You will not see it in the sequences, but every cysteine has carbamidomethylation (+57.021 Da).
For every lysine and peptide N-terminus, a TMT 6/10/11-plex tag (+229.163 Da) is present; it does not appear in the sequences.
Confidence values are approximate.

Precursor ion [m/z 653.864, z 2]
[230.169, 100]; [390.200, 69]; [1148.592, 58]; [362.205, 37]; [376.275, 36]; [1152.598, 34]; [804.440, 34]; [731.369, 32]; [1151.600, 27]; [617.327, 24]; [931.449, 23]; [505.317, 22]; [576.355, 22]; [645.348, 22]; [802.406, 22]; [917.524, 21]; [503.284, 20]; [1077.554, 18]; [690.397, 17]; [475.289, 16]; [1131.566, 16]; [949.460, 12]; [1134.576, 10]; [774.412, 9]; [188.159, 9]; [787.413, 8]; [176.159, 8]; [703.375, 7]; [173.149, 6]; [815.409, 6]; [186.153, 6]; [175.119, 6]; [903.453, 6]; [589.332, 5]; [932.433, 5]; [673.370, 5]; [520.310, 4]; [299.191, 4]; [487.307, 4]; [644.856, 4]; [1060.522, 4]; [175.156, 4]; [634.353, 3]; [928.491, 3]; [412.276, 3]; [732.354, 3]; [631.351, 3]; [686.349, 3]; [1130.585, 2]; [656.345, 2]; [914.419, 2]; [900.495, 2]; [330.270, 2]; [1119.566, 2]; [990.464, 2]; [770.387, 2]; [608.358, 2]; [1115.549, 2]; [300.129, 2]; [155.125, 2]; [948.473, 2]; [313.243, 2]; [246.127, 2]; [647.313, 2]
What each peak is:
  376.275 y1
  505.317 y2
  576.355 y3
  690.397 y4
  804.440 y5
  917.524 y6
  390.200 b1
  503.284 b2
  617.327 b3
  731.369 b4
  802.406 b5
  931.449 b6
  487.307 y2-H2O
  673.370 y4-NH3
  787.413 y5-NH3
  900.495 y6-NH3
  914.419 b6-NH3
  362.205 a1
  475.289 a2
  589.332 a3
  703.375 a4
  774.412 a5
  903.453 a6
  644.856 prec-H2O²⁺
  645.348 prec-NH3²⁺
  300.129 int(NNA)
  230.169 tag ion
Peptide matches:
* CINNAEK (0.99)
Modified residues: only the fixed ones
Formula: C49[13C]8H97N13[15N]2O17S
Bond coverage: 6 of 6
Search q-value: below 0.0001
Order taken from the database: none

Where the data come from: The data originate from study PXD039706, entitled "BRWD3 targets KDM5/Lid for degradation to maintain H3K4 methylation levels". Sampled organism(s): Drosophila melanogaster. Sample conditions: material: embryos; time: 18-24 h after egg laying; extract: anti-HA immunoprecipitation; mixed conditions: BRWD3-HA IP and Oregon-R control IP, 3 replicates each. Protein digestion was performed with trypsin. Acquisition details: instrument Orbitrap Fusion, fragmentation HCD.